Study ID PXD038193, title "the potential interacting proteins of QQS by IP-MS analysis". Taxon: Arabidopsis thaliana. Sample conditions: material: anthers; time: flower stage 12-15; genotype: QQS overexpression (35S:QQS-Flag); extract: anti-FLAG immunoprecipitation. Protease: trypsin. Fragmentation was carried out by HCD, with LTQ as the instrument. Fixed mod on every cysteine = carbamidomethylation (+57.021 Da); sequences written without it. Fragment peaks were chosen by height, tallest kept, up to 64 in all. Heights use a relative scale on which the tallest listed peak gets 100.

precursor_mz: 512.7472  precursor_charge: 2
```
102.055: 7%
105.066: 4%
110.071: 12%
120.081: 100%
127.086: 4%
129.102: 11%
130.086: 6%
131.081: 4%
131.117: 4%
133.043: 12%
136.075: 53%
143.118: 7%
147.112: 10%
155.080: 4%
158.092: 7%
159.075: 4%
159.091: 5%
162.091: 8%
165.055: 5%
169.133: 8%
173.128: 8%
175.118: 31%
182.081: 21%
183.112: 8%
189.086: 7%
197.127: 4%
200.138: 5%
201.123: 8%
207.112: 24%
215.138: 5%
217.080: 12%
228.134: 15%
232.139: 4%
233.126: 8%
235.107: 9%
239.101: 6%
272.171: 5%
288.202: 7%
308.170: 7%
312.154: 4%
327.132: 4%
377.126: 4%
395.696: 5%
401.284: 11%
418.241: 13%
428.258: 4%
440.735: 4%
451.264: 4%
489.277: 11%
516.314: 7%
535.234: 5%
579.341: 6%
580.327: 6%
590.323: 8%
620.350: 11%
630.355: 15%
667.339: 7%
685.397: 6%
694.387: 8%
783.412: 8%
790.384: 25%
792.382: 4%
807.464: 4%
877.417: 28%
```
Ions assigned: Imm-F 120.081, Imm-C(cam) 133.043, y1-NH3 158.092, y1 175.118, a2 207.112, b2 235.107, y2 288.202, b3-H2O 377.126, y6++ 395.696, y3 401.284, y4 516.314, y5 630.355, y6 790.384, y7 877.417
Putative IDs:
  FSCNDLLR	very strong
PTMs: only the fixed ones
Monoisotopic mass: 1023.4808 Da
Error: -0.9 ppm
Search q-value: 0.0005
Protein's organism: Arabidopsis thaliana
Residues whose order the peaks leave open: none